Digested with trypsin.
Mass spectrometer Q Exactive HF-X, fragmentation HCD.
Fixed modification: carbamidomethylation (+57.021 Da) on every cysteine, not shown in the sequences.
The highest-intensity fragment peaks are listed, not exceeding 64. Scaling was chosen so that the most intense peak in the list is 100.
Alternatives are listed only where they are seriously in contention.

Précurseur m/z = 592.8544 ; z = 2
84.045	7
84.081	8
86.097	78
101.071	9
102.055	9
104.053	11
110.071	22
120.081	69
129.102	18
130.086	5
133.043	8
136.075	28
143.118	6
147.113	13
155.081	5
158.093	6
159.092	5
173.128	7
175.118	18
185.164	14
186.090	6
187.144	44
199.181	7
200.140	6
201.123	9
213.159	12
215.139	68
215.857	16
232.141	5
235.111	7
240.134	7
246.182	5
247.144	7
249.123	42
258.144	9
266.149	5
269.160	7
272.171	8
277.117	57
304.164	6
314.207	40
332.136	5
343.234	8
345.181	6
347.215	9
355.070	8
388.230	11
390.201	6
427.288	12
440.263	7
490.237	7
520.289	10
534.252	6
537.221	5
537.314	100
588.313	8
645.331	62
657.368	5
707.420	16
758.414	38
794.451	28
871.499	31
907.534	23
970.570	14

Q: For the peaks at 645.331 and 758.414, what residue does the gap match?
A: A residue mass of 113.084, that of leucine or isoleucine (L/I), matches the observed gap of 113.083.

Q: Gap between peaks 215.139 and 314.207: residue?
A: Observed difference: 99.068. Matching residue: valine (V). Residue mass: 99.068.

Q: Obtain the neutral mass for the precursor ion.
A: 1183.694 Da, the result of (m/z minus 1.00728) times 2.

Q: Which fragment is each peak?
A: y1 +R = 175.118, y2 +G = 232.141, y4 +GV = 388.230, y6 +AE = 588.313, y7 +G = 645.331, y8 +I = 758.414, y9 +L = 871.499, y10 +V = 970.570, b2 +TL = 215.139, b3 +V = 314.207, b4 +L = 427.288, y1-17 = 158.093, a2 = 187.144, E-18 immonium = 84.045, L/I immonium = 86.097, E immonium = 102.055

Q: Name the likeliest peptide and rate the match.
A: TLVLIGAEGVGR [0.99]

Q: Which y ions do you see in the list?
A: y1, y2, y4, y6, y7, y8, y9 and y10.

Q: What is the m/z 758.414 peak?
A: Identity of m/z 758.414: y8 - the last 8 residues (IGAEGVGR), charge 1+.

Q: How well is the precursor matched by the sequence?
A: A theoretical m/z of 592.8535 puts the error at +1.5 ppm.

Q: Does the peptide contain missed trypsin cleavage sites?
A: None present.